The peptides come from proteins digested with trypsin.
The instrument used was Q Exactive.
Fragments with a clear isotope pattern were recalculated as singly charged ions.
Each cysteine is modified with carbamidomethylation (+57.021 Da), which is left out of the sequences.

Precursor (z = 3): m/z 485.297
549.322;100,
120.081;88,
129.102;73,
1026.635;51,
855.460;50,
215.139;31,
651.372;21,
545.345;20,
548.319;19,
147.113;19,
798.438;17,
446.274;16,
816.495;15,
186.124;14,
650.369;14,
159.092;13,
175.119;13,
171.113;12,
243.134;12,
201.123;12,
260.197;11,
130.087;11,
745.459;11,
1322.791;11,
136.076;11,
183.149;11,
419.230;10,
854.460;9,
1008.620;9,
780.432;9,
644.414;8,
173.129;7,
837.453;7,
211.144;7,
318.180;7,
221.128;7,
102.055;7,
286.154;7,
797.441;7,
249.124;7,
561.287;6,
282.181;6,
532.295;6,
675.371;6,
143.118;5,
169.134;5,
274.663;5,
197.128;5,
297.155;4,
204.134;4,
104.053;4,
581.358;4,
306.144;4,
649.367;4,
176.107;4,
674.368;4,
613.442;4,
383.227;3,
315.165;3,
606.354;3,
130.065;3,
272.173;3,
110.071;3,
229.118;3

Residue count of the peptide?
It contains 13 residues.

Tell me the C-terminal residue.
K = lysine.

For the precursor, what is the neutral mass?
In daltons, 1452.869, from (m/z − 1.00728) × 3.

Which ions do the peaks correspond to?
| m/z | ion |
|---|---|
| 147.113 | y1 |
| 260.197 | y2 |
| 446.274 | y3 |
| 545.345 | y4 |
| 644.414 | y5 |
| 745.459 | y6 |
| 816.495 | y7 |
| 1026.635 | y9 |
| 243.134 | b2 |
| 129.102 | y1-H2O |
| 130.087 | y1-NH3 |
| 1322.791 | y12-H2O |
| 215.139 | a2 |
| 282.181 | int PLA |
| 297.155 | int EGK-H2O |
| 315.165 | int EGK |
| 383.227 | int PLAT |
| 102.055 | immonium E |
| 159.092 | immonium W |

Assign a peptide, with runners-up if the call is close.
{"LEGKPLATVVWLK": "confident"}

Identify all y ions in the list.
y1, y2, y3, y4, y5, y6, y7 and y9.

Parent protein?
Ig-like domain-containing protein (NEMVEDRAFT_v1g50586, A7RT26), residues 237 to 249.